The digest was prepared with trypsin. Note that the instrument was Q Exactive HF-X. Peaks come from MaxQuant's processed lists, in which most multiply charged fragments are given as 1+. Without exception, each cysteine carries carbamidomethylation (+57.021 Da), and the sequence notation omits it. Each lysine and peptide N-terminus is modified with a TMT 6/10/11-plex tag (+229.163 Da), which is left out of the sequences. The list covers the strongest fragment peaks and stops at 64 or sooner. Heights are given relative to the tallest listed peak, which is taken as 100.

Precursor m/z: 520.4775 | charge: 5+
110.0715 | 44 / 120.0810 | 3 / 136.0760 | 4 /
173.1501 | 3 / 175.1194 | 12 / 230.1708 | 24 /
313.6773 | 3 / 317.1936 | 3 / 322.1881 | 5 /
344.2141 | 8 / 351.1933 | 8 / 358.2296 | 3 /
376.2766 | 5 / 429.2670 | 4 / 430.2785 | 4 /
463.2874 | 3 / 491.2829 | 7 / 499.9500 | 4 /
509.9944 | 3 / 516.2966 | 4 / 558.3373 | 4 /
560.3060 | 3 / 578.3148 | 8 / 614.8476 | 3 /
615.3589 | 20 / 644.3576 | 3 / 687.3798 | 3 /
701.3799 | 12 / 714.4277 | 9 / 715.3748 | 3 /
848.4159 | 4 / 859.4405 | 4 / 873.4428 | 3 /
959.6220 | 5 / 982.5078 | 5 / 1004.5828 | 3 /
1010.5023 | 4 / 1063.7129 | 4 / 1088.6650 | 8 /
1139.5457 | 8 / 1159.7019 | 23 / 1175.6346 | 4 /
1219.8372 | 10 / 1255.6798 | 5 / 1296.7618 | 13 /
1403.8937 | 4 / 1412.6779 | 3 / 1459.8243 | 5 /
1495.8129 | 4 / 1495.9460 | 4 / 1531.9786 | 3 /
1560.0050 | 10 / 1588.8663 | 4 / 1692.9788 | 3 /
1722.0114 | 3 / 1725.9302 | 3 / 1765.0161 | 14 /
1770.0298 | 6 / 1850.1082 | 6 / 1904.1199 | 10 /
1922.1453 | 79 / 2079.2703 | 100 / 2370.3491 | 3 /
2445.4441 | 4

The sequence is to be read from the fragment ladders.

The 5+ precursor at m/z 520.4775 corresponds to a neutral mass of 2597.351 Da.

The y-ion series, read from the C-terminus, with a start of 19.018 (water plus a proton):
y1 175.1194: +156.1016 = R
y? 959.6220: +784.5026 = unidentified residues
y? 1088.6650: +129.0430 = E
y? 1159.7019: +71.0369 = A
y? 1296.7618: +137.0599 = H
y? 1459.8243: +163.0625 = Y
y? 1588.8663: +129.0420 = E
y? 1725.9302: +137.0639 = H
Last y -> MH+ (whole peptide): 872.43 = unidentified residues

b ions read from the N-terminal end; the starting point is a proton (1.007):
b1 344.2141: +343.2068 = N with the terminal +229.16
b2 491.2829: +147.0688 = F
b3 578.3148: +87.0319 = S
b4 715.3748: +137.0600 = H
b6 873.4428: +158.0680 = a gap that fits A + S, or G + T (order open)
b7 1010.5023: +137.0595 = H
b8 1139.5457: +129.0434 = E

Together the steps give NFSH(158.0680 Da)HEYHAE(784.5026 Da)R, with each open stretch written as its mass.

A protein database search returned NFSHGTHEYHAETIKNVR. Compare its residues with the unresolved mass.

- GT: calculated 158.069, observed 158.0680
- TIK[TMT6plex]NV: calculated 784.501, observed 784.5026
The whole peptide comes to 2597.350 Da, against 2597.351 measured.

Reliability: confident
Annotated peaks: Imm-H 110.07, whole tag 230.17, y(8) 1159.70, y(9) 1296.76, y(1) 175.12, b(3) 578.31, b(1) 344.21, y(7) 1088.67, b(8) 1139.55, b(2) 491.28, a(7) 982.51, y(6) 959.62, y(10) 1459.82, b(7) 1010.50, Imm-Y 136.08, y(11) 1588.87, Imm-F 120.08, b(4) 715.37, a(4) 687.38, b(3)-H2O 560.31, b(6) 873.44, a(2) 463.29, y(12) 1725.93